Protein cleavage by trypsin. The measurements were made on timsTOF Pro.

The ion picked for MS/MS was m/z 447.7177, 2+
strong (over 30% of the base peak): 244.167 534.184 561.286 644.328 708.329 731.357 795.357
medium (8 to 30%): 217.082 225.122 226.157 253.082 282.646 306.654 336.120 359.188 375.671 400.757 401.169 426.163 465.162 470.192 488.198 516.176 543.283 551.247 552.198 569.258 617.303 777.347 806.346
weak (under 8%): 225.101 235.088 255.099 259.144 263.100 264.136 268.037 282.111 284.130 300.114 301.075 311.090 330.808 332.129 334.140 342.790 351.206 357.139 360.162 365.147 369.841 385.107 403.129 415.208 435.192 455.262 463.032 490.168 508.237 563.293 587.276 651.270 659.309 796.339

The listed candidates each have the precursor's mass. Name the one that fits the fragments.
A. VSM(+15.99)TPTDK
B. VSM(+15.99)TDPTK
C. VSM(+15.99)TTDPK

C fits best. b and y ions matched to peaks: 5 for A, 5 for B and 8 for C.

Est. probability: 0.99
Peaks accounted for: y2-H2O+ at 226.157, y2+ at 244.167, b3+ at 334.140, internal-SM(+15.99)T at 336.120, y3+ at 359.188, b4+ at 435.192, y5-H2O+ at 543.283, y5+ at 561.286, y6-CH4SO+ at 644.328, b6+ at 651.270, y6+ at 708.329, y7-CH4SO+ at 731.357, y7-H2O+ at 777.347, y7+ at 795.357